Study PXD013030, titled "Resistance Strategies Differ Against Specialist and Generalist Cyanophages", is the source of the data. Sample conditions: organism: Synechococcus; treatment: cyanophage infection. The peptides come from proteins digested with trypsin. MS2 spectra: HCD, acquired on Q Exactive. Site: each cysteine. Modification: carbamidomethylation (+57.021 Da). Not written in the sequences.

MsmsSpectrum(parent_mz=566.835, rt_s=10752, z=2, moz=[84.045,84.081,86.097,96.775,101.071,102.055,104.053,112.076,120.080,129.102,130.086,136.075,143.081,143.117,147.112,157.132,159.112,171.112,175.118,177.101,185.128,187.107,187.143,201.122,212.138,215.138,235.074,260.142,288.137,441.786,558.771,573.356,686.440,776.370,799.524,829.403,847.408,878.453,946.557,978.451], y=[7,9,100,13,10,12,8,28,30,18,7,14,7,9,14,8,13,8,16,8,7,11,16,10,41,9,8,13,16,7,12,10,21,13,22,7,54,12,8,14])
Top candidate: VSM[+15.9949]ILELALK
Probability correct: 0.99
Next best: none in contention
Elemental formula: C51H93N11O15S
Calculated mass: 1131.6573 Da
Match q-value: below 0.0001
What each peak is: 84.045 = Imm-E-H2O | 84.081 = Imm-K-NH3 | 86.097 = Imm-L/I | 102.055 = Imm-E | 104.053 = Imm-M | 129.102 = y1-H2O | 130.086 = y1-NH3 | 147.112 = y1 | 159.112 = a2 | 187.107 = b2 | 573.356 = y5 | 686.440 = y6 | 799.524 = y7 | 946.557 = y8